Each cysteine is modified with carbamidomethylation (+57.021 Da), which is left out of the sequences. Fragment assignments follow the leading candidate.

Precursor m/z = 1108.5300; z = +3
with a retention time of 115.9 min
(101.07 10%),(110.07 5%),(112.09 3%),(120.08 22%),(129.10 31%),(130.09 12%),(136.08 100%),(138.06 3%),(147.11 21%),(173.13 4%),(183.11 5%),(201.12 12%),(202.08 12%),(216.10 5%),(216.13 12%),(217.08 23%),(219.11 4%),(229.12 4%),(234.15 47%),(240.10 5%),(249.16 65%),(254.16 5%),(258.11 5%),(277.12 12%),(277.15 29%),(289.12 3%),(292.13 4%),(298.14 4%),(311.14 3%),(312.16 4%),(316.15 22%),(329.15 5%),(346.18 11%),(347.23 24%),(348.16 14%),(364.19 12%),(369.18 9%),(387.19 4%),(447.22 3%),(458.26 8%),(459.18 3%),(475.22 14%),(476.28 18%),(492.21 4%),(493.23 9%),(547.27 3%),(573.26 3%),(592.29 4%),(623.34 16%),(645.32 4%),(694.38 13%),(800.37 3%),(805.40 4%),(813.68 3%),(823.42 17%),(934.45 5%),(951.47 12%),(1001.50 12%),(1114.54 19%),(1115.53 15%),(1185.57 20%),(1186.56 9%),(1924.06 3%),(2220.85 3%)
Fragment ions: y1 +K 147.11, y2 +S 234.15, y3 +I 347.23, y4 +E 476.28, y5 +F 623.34, y6 +A 694.38, y7 +E 823.42, y8 +Q 951.47, y9 +Y 1114.54, y10 +A 1185.57, b2 +YL 277.15, b3 +S 364.19, b4 +E 493.23, b5 +V 592.29, b22++ 1186.56, y1-H2O 129.10, y1-NH3 130.09, y2-H2O 216.13, y4-H2O 458.26, y7-H2O 805.40, y8-NH3 934.45, b3-H2O 346.18, b4-H2O 475.22, b6-H2O 645.32, a2 249.16, int. LS-CO 173.13, int. LS-H2O 183.11, int. LS 201.12, int. SN 202.08, int. SQ 216.10, int. SE 217.08, int. AF 219.11, int. EV 229.12, int. QE-H2O 240.10, int. QE 258.11, int. FE 277.12, int. SNS 289.12, int. YQ 292.13, int. SEV-H2O 298.14, int. QEA-H2O 311.14, int. SEV 316.15, int. QEA 329.15, int. EAF 348.16, int. SEVA 387.19, int. AYQE 492.21, immonium Q 101.07, immonium F 120.08, immonium Y 136.08
Proposed peptide: YLSEVASGDNKQTTVSNSQQAYQEAFEISK picked at isotope +1
Certainty: fairly confident
Chemical formula: C142H220N38O54
Theoretical neutral mass: 3321.5637 Da
Cleavages seen: 14 of 29
From protein: 14-3-3 protein beta/alpha (YWHAB, P31946)
Order not fixed by the main ion series: Y1-L2, A6-Q20

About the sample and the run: Species sampled: Homo sapiens. Sample details: material: peripheral blood mononuclear cells; treatment: inflammatory stimulation; extract: nuclear proteins; method: Q Exactive LC-MS/MS. The digest was prepared with trypsin. Precursor fragmentation: HCD.